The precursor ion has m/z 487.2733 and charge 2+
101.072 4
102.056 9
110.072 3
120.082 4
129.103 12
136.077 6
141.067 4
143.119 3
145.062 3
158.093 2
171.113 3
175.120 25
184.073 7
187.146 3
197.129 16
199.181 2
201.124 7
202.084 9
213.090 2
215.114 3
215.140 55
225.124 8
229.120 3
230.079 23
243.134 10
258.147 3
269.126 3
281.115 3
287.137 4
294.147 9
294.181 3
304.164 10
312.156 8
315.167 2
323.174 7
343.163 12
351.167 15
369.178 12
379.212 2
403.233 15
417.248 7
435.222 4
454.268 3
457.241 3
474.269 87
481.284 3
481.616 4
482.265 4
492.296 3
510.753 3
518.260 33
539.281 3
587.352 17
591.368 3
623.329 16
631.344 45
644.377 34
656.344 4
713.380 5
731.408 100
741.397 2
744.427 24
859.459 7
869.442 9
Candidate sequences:
#1 ELSGLGLER [99%]
Modifications: none | Calculated mass: 972.5240 Da | Precursor error: +8.2 ppm | Explained intensity: 56% | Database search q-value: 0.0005 | Precursor neutral mass: 972.532 Da | Residues the ladder does not order: E1-L2
Fragment ions: [(102.06, "a1"), (143.12, "GL-CO internal"), (145.06, "SG internal"), (158.09, "y1-NH3"), (171.11, "GL internal"), (175.12, "y1"), (201.12, "LS internal"), (215.14, "a2"), (225.12, "b2-H2O"), (243.13, "b2"), (258.15, "LSG internal"), (287.14, "y2-NH3"), (294.18, "y5 2+"), (304.16, "y2"), (312.16, "b3-H2O"), (315.17, "SGLG internal"), (369.18, "b4-H2O"), (417.25, "y3"), (457.24, "y4-NH3"), (474.27, "y4"), (482.27, "b5-H2O"), (539.28, "b6-H2O"), (587.35, "y5"), (644.38, "y6"), (731.41, "y7")]
Likely also present: NDLLDVER (2+, m/z 487.25): b2 230.08, b3 343.16, y3 403.23, y4 518.26, y5 631.34, y6 744.43, y7 859.46

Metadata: The sample derives from Acididesulfobacillus acetoxydans. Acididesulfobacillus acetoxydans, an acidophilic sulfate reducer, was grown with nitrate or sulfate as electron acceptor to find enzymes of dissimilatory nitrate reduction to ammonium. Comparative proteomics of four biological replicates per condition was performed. Experimental condition: strain: DSM 29876; material: cells; medium: anoxic basal medium with glycerol and yeast extract; time: mid-exponential phase; treatment: nitrate as electron acceptor (20 mM nitrate). The proteins underwent trypsin digestion. The spectra come from Orbitrap Exploris 480, and fragmentation was by HCD.